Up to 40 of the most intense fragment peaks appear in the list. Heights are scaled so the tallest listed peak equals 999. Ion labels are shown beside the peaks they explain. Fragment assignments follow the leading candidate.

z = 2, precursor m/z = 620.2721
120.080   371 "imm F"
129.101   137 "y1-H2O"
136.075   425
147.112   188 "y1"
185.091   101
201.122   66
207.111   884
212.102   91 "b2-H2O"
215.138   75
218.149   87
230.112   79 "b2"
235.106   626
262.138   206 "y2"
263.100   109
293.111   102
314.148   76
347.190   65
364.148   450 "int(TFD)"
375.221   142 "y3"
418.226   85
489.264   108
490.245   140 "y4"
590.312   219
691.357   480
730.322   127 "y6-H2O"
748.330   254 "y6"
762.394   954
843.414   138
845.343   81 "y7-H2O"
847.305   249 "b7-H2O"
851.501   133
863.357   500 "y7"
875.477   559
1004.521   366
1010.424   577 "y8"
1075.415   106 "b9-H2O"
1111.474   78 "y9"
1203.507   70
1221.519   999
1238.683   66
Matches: {"QTFDEEDLDK": 0.99}
Monoisotopic mass: 1238.5303 Da
Error: -0.5 ppm

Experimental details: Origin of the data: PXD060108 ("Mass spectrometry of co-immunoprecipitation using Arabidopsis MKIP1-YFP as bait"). Species: Arabidopsis thaliana. The sample: strain: Col-0; extract: anti-YFP co-immunoprecipitate. Cleaved with trypsin. Analysis was carried out on Q Exactive. Fragment peaks have been charge-reduced to 1+ wherever their charge could be determined.